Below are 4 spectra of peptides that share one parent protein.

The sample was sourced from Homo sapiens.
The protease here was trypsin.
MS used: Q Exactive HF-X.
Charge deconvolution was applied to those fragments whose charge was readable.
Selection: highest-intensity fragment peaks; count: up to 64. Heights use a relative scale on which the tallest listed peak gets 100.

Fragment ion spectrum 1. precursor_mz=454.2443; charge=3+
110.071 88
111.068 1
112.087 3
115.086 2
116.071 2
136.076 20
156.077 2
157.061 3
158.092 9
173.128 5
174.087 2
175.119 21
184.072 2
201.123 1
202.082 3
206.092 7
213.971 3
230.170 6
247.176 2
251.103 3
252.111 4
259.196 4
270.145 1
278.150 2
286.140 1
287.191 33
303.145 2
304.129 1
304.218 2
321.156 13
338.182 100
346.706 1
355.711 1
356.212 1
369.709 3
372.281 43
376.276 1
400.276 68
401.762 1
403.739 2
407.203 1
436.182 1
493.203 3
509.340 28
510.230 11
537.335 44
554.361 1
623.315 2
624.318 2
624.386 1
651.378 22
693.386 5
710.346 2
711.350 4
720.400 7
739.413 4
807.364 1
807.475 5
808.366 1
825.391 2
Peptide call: (tmt)-GIHNSIGDYR (very high)
Ions assigned:
ion	m/z
y1	175.119
y2	338.182
y4	510.230
y5	623.315
y6	710.346
b1	287.191
b2	400.276
b3	537.335
b4	651.378
b5 2+	369.709
y1-NH3	158.092
y2-NH3	321.156
y3-NH3	436.182
y4-NH3	493.203
y7-NH3	807.364
b5-H2O	720.400
a1	259.196
a2	372.281
a3	509.340
internal-SI-CO	173.128
internal-NS-CO	174.087
internal-NS-H2O	184.072
internal-SI	201.123
internal-NS	202.082
internal-HN	252.111
internal-IGD	286.140
Imm-H	110.071
Imm-R-NH3	112.087
Imm-Y	136.076
tag ion	230.170

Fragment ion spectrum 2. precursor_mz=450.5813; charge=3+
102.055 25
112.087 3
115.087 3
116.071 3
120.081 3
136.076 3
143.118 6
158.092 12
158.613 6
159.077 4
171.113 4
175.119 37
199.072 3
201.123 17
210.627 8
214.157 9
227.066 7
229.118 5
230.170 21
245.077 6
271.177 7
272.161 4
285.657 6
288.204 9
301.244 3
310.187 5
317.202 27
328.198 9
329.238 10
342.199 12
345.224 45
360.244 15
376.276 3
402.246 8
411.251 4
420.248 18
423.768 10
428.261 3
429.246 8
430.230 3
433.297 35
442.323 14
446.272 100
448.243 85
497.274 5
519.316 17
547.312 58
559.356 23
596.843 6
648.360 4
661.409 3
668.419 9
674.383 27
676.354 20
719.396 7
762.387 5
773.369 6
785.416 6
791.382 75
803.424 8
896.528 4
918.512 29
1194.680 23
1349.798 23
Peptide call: (tmt)-SMVEDITGLR (very high)
Ions assigned:
ion	m/z
y1	175.119
y2	288.204
y3	345.224
y4	446.272
y5	559.356
y6	674.383
y7	803.424
b1	317.202
b2	448.243
b3	547.312
b4	676.354
b5	791.382
y1-NH3	158.092
y2-NH3	271.177
y3-NH3	328.198
y4-H2O	428.261
y4-NH3	429.246
y7-H2O	785.416
b2-H2O	430.230
b5-H2O	773.369
a2	420.248
a3	519.316
a4	648.360
internal-GL-CO	143.118
internal-TG	159.077
internal-GL	171.113
internal-VE-CO	201.123
internal-ED-H2O	227.066
internal-VE	229.118
internal-ED	245.077
internal-ITG	272.161
Imm-E	102.055
Imm-R-NH3	112.087
tag ion	230.170

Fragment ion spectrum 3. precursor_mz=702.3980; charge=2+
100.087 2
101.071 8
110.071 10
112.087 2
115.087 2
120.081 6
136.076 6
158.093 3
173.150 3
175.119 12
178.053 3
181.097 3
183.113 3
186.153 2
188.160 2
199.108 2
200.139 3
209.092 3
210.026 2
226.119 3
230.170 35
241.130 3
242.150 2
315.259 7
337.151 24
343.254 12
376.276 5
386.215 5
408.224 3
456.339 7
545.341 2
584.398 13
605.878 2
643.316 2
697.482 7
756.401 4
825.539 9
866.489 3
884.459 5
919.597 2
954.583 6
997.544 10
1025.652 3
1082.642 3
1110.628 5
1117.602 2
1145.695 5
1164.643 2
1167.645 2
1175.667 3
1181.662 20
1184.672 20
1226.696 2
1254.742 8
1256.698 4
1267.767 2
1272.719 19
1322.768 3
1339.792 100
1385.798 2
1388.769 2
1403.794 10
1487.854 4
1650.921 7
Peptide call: (tmt)-LLQLQEQM(ox)R (very high)
Ions assigned:
ion	m/z
y1	175.119
b1	343.254
b2	456.339
b3	584.398
b4	697.482
b5	825.539
b6	954.583
b7	1082.642
y1-NH3	158.093
y3-CH4SO	386.215
y5-CH4SO	643.316
y6-CH4SO	756.401
y7-CH4SO	884.459
y8-CH4SO	997.544
a1	315.259
precursor	1403.794
Imm-Q	101.071
Imm-R-NH3	112.087
tag ion	230.170

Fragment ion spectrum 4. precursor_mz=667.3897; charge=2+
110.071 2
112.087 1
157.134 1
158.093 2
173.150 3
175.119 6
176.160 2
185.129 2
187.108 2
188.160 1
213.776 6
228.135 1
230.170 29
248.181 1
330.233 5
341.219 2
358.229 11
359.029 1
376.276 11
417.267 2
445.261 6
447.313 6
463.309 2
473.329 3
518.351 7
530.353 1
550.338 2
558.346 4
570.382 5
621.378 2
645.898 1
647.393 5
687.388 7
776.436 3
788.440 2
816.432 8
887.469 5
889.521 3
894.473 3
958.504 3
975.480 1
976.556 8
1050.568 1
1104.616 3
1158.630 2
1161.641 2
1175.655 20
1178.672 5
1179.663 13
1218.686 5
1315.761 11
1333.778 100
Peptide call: (tmt)-QSLEEAAK(tmt) (very high)
Ions assigned:
ion	m/z
y1	376.276
y2	447.313
y3	518.351
y4	647.393
y5	776.436
y6	889.521
y7	976.556
b1	358.229
b2	445.261
b3	558.346
b4	687.388
b5	816.432
b6	887.469
b7	958.504
a1	330.233
a2	417.267
a3	530.353
a5	788.440
precursor	1333.778
tag ion	230.170

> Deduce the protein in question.
Desmoplakin (DSP, P15924).